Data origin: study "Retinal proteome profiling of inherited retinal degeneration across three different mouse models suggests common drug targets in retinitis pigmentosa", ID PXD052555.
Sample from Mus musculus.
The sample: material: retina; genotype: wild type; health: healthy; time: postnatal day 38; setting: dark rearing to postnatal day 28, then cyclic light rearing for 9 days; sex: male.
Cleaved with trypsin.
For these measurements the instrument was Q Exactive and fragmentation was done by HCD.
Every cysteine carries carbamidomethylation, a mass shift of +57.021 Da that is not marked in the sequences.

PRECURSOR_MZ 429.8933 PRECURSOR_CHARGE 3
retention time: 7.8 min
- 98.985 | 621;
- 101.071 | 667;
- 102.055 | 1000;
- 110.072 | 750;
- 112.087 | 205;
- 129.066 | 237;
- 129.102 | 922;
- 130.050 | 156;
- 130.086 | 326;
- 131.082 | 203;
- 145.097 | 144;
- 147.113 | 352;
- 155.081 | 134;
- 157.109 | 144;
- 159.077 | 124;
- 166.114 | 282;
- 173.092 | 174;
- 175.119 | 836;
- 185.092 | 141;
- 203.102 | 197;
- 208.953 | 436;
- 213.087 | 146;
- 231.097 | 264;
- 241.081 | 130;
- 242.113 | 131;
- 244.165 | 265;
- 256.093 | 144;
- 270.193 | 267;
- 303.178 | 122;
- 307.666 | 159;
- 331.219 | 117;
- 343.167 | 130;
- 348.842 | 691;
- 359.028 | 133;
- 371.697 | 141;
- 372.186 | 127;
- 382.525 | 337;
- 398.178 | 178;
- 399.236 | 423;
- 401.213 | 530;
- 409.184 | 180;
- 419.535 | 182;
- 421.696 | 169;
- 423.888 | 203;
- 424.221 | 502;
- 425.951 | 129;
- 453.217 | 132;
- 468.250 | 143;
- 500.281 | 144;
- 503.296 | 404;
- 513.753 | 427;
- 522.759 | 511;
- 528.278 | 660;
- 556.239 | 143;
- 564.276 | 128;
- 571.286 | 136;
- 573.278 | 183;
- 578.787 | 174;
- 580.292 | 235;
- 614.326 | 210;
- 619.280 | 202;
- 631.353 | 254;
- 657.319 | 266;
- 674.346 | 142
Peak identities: 147.11 = y1, 503.30 = y4, 631.35 = y5, 270.19 = b2, 399.24 = b3, 528.28 = b4, 657.32 = b5, 571.29 = b9++, 129.10 = y1-H2O, 130.09 = y1-NH3, 614.33 = y5-NH3, 307.67 = y5-NH3++, 371.70 = y6-H2O++, 372.19 = y6-NH3++, 500.28 = a4, 423.89 = precursor-H2O+++, 424.22 = precursor-NH3+++, 101.07 = immonium Q, 102.06 = immonium E, 112.09 = immonium R-NH3
First choice: RLEEEQAREK
P(correct): 0.99
Modifications: none
Monoisotopic mass: 1286.6579 Da
Error: +0.1 ppm
Share of listed intensity explained: 40%
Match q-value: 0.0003
From protein: Ensconsin (Map7, O88735)
Residues: 515-524
Organism: Mus musculus
Neutral mass: 1286.658 Da